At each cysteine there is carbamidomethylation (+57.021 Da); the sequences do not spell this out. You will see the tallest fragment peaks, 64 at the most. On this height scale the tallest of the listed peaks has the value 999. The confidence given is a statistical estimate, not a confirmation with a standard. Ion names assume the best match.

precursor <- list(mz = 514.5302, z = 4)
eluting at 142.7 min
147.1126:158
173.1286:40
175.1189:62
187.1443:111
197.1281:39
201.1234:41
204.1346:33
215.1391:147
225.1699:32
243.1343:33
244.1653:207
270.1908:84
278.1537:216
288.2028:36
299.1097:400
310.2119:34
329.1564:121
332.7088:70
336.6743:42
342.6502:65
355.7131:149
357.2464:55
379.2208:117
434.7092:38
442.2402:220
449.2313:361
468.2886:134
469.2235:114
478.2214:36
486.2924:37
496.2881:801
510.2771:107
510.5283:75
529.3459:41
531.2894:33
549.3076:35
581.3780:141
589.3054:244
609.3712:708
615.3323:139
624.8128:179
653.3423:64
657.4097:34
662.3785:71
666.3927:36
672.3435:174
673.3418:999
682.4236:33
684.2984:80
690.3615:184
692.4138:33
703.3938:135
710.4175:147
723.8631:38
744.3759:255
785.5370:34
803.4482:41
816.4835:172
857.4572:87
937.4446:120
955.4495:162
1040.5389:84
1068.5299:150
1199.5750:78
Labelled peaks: 147.1126 (y1 +K) | 278.1537 (y2 +M) | 549.3076 (y5 +ASI) | 589.3054 (y10 2+) | 624.8128 (y11 2+ +A) | 673.3418 (y12 2+ +P) | 449.2313 (y12 3+) | 723.8631 (y13 2+ +T) | 270.1908 (b2 +RL) | 496.2881 (b4 +PE) | 609.3712 (b5 +L) | 710.4175 (b6 +T) | 355.7131 (b6 2+) | 531.2894 (y5-H2O) | 175.1189 (b3-H2O 2+) | 692.4138 (b6-H2O) | 468.2886 (a4) | 581.3780 (a5) | 682.4236 (a6) | 510.2771 (prec-NH3 4+) | 173.1286 (internal SI-CO) | 187.1443 (internal LT-CO) | 197.1281 (internal LT-H2O) | 201.1234 (internal SI) | 215.1391 (internal LT) | 243.1343 (internal EL) | 684.2984 (internal PAERDD) | 510.5283 (prec-NH3 4+ M+1)
Sequences that fit:
#1 RLPELTPAERDDLASIMK 0.99
Molecular formula: C88H151N25O29S
Calculated mass: 2054.0830 Da
Share of listed intensity explained: 58%
Bonds covered: 9 of 17
Source protein: Galactose-1-phosphate uridylyltransferase (GALT, P07902)
Protein positions: 263-280
Species: Homo sapiens
Neutral mass: 2054.092 Da
Order taken from the database: R1-L2, P3-E4, E9-L13, A14-I16

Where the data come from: Sample source (organism): Homo sapiens. The sample: material: peripheral blood mononuclear cell nuclear extract; treatment: none (nuclear proteome); extract: nuclear extract, FASP digest; method: label-free, SAX fractionation; fraction: SAX pH 4. The peptides result from digestion with trypsin. The experiment used HCD for fragmentation.